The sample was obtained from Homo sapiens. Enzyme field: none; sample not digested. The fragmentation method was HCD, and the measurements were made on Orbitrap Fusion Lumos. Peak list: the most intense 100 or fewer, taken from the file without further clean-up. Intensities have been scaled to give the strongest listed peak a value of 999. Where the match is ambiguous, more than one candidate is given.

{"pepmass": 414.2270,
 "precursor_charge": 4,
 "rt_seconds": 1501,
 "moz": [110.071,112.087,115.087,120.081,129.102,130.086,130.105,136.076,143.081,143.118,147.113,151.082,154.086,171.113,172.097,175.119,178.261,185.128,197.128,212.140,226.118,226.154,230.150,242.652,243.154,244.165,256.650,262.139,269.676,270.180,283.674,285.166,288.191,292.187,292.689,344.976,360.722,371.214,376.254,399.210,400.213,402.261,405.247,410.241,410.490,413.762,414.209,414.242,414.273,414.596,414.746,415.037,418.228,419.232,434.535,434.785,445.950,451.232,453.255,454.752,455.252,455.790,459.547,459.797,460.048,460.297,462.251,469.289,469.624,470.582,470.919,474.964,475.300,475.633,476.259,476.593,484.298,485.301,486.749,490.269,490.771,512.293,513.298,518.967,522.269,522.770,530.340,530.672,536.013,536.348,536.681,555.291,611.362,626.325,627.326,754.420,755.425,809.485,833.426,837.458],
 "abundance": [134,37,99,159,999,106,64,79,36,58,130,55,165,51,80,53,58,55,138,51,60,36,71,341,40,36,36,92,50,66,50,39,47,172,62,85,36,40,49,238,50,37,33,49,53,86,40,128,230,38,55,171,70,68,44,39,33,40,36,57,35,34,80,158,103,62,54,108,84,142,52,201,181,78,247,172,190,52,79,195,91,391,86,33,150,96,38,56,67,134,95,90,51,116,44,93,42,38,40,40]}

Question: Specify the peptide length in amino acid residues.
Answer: Number of residues: 16.

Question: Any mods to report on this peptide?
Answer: Yes, the peptide is modified: oxidation on M9.

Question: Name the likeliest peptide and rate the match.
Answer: GARNIVAAM[Oxidation]KAHGVDK
ID confidence: very strong, 99%

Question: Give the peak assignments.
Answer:
ion	m/z
y1-H2O	129.102
b5	512.293
b4	399.210
y10-CH4SO++	490.269
a5	484.298
y10++	522.269
Imm-H	110.071
y1	147.113
y6	626.325
y1-NH3	130.086
y10++ isotope	522.770
y7	754.420
y2	262.139
y10-CH4SO++ isotope	490.771
y5	555.291
b5 isotope	513.298
y9++	486.749
y4	418.228
y8-CH4SO++	419.232
y1-H2O isotope	130.105
y9-CH4SO++	454.752
a5 isotope	485.301
b6	611.362
b4 isotope	400.213
y6 isotope	627.326
y7 isotope	755.425
a4	371.214
y8-CH4SO	837.458
y8++	451.232
b3	285.166
Imm-R-NH3	112.087
b5++	256.650
y9-CH4SO++ isotope	455.252

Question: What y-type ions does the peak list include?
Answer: y1, y2, y4, y5, y6, y7, y8, y9 and y10.

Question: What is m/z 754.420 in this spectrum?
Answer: The peak at m/z 754.420 is the ion y7, which here means the last 7 residues (KAHGVDK), charge 1+.

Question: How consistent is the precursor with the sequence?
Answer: Using the theoretical m/z of 414.2268, one obtains an error of +0.5 ppm.

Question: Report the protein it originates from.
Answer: Flavin reductase (NADPH) (BLVRB, P30043), residues 90 to 105.